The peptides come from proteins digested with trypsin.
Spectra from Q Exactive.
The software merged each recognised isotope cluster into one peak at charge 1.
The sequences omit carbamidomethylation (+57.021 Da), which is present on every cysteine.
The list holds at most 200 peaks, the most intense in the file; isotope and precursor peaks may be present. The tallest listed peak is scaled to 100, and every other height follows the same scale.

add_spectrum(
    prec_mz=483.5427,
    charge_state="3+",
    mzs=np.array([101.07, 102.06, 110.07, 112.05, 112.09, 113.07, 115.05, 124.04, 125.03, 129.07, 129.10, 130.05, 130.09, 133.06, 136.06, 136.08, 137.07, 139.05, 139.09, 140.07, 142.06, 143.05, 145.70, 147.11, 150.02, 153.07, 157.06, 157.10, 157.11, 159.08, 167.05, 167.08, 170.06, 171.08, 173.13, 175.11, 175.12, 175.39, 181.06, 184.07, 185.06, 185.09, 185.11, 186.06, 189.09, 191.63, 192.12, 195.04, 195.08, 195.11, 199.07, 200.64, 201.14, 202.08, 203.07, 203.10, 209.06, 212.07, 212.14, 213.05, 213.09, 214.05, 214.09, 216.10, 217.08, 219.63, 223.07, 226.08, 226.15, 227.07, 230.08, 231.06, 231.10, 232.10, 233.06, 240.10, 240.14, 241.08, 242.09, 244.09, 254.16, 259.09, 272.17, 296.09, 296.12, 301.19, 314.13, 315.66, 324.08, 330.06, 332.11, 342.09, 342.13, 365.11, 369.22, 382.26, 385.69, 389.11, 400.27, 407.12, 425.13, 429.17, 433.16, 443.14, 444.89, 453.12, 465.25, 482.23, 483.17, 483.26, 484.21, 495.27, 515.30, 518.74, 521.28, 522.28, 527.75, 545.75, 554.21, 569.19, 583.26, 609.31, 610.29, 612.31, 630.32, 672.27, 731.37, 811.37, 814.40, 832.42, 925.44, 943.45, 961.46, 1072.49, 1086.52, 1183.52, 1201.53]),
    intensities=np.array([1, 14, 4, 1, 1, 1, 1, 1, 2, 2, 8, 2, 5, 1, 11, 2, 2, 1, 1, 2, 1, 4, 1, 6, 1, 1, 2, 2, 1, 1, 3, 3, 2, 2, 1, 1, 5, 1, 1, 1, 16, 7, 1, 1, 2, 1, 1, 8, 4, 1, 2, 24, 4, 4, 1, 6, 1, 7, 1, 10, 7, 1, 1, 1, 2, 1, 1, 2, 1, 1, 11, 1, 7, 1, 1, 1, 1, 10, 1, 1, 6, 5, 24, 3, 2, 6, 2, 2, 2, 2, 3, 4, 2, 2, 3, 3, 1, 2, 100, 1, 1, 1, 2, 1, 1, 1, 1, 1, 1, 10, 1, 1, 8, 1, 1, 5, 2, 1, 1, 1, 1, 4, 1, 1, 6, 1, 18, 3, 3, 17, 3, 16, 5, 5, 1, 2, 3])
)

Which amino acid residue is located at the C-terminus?
Lysine, K.

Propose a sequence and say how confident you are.
DNEEETTDDPRK, 0.99

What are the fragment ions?
mz,ion
102.06,imm. E
112.09,imm. R-17
129.10,y1-18
130.09,y1-17
147.11,y1
175.11,int. TT-28
185.09,int. DP-28
189.09,int. TD-28
192.12,y3-17(2+)
199.07,int. TD-18
200.64,y3(2+)
201.14,y3(2+) isotope
202.08,a2
203.07,int. DD-28
203.10,int. TT
212.07,b2-18
213.05,b2-17
213.09,int. DP
214.05,b2-17 isotope
214.09,int. DP isotope
216.10,int. NE-28
217.08,int. TD
226.08,int. NE-18
230.08,b2
231.06,int. DD
231.10,int. ET
232.10,int. ET isotope
241.08,int. EE-18
242.09,int. EE-18 isotope
244.09,int. NE
254.16,int. PR
259.09,int. EE
315.66,y5(2+)
332.11,int. TDD
342.09,b3-17
382.26,y3-18
400.27,y3
433.16,int. TTDD
515.30,y4
545.75,y9(2+)
612.31,y5-18
630.32,y5
731.37,y6
814.40,y7-18
832.42,y7
943.45,y8-18
961.46,y8
1072.49,y9-18
1201.53,y10-18

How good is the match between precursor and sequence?
The error is 0.0 ppm relative to the theoretical m/z of 483.5427.